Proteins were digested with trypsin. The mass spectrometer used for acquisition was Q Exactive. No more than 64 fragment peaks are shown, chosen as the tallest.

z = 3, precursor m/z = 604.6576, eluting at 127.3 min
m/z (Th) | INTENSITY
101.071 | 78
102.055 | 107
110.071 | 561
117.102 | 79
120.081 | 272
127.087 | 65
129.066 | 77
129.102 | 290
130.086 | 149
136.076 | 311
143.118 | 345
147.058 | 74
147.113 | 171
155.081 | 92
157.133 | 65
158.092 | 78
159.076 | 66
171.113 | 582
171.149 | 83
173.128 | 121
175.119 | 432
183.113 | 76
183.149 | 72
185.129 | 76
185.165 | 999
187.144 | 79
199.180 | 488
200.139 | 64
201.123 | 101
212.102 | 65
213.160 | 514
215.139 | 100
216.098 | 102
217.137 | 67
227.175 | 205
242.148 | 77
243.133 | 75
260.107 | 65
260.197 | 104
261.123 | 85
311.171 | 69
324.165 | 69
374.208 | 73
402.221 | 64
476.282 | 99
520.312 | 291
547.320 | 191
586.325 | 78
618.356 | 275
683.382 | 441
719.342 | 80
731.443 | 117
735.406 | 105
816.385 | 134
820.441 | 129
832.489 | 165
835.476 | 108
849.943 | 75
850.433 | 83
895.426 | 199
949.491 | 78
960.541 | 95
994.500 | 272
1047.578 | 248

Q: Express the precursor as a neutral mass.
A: In daltons, 1810.951, from (m/z − 1.00728) × 3.

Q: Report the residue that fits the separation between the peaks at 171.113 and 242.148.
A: The residue mass of alanine (A) is 71.037, which matches the gap of 71.035.

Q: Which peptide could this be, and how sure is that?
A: LGASLGEHSQTLAASLTR
Posterior probability: 0.99
Other possibilities: none found

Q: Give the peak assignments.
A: 101.071 = Imm-Q | 102.055 = Imm-E | 110.071 = Imm-H | 143.118 = a2+ | 158.092 = y1-NH3+ | 171.113 = b2+ | 175.119 = y1+ | 216.098 = int. GAS | 242.148 = b3+ | 311.171 = b4-H2O+ | 476.282 = y4+ | 547.320 = y5+ | 618.356 = y6+ | 731.443 = y7+ | 832.489 = y8+ | 849.943 = y17++ | 960.541 = y9+ | 1047.578 = y10+